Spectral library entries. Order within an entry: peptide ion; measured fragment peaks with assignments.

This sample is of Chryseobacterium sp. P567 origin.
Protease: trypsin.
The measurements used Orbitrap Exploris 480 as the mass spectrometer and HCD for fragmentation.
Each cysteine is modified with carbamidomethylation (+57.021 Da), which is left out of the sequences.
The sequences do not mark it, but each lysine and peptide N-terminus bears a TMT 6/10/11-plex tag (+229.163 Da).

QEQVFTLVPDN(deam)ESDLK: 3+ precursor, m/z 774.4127
	110.07  28
	120.08  65 imm F
	136.08  24
	175.12  6
	185.09  14 PD-CO internal
	187.14  6
	202.08  41
	213.09  29 PD internal
	230.17  55 tag ion
	231.11  34 FT-H2O internal
	248.18  7
	249.12  8 FT internal
	273.21  10
	280.09  7
	308.17  16
	328.11  9 PDN(deam) internal
	330.18  11
	334.69  12
	357.70  16
	358.23  8 b1
	367.23  7
	376.15  11
	376.28  54 y1
	391.23  7
	431.24  9
	457.15  10 PDN(deam)E internal
	472.76  28
	473.33  10
	481.76  30
	487.27  14 b2
	489.36  66 y2
	497.27  9
	531.32  6
	556.33  38
	564.81  10
	574.29  43 y8 2+
	604.38  17 y3
	615.33  63 b3
	627.37  42
	659.21  8 PDN(deam)ESD internal
	668.38  24
	673.91  7
	686.40  10
	691.42  44 y4
	714.40  99 b4
	746.37  10
	746.44  84
	753.47  8
	781.46  24
	802.45  7 y5-H2O
	820.46  28 y5
	861.46  34 b5
	918.49  14
	935.49  54 y6
	944.50  79 b6-H2O
	962.51  66 b6
	988.53  6
	1047.60  7 a7
	1050.51  22 y7
	1057.59  23 b7-H2O
	1075.60  38 b7
	1147.57  100 y8
	1160.58  6
	1174.67  17 b8
Assignment confidence: 0.99